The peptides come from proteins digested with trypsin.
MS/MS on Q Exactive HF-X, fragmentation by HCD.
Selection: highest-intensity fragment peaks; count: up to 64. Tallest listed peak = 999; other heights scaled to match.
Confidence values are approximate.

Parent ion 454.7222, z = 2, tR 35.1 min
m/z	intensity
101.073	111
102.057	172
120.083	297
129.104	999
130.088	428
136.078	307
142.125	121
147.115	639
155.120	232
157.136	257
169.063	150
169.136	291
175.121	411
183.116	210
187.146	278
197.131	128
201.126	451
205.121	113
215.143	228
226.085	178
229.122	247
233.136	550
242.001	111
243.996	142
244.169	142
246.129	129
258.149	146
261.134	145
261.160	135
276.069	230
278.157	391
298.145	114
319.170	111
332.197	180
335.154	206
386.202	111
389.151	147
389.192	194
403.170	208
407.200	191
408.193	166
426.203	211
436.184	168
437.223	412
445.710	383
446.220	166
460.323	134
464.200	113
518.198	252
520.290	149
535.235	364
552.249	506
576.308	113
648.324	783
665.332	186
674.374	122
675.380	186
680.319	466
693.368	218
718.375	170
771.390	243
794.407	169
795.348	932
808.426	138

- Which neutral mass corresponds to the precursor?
  With 1.00728 as the proton mass, (m/z − 1.00728) × 2 = 907.430 Da.

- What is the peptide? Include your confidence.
  IDC(+57.02)IEMK
Conf.: near certain, 99%

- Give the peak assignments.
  {"102.06": "immonium E", "129.10": "y1-H2O", "130.09": "y1-NH3", "147.12": "y1", "201.13": "a2", "229.12": "b2", "261.13": "y2-NH3", "278.16": "y2", "389.15": "b3", "389.19": "y3-H2O", "403.17": "int. C(+57.02)IE", "407.20": "y3", "445.71": "p-H2O^2+", "518.20": "int. DC(+57.02)IE", "520.29": "y4", "680.32": "y5", "795.35": "y6"}

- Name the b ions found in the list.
  b2 and b3.

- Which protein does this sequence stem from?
  Switch protein/serine kinase and anti-sigma factor (Inhibitory sigma-B binding protein) (rsbW, A0A2X0QCR1, Brochothrix thermosphacta), residues 10 to 16; number of other genes with the same peptide: 1.